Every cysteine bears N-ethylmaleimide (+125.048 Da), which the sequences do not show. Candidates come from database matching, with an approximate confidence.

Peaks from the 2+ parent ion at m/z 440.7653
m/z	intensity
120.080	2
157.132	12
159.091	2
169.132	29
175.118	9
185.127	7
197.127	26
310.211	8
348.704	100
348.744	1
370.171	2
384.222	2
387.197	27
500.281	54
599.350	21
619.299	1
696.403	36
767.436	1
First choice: LAPVLPDR (0.99)
PTMs: none | Precursor error: -2.0 ppm | Share of listed intensity explained: 98% | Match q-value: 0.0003 | Neutral mass: 879.516 Da
Peaks accounted for:
120.080	2	none
157.132	12	a(2)
159.091	2	none
169.132	29	int. PV-CO
175.118	9	y(1)
185.127	7	b(2)
197.127	26	int. PV
310.211	8	int. PVL
348.704	100	y(6)++
348.744	1	none
370.171	2	y(3)-NH3
384.222	2	y(7)++
387.197	27	y(3)
500.281	54	y(4)
599.350	21	y(5)
619.299	1	none
696.403	36	y(6)
767.436	1	y(7)

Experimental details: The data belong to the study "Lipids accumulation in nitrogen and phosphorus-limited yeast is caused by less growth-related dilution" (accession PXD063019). Organisms in this study: Yarrowia lipolytica and Rhodotorula toruloides. Sample details: strain: IFO0880; material: cells; method: label-free data-dependent acquisition, Orbitrap Fusion Lumos. Digested with trypsin. Fragmentation | HCD.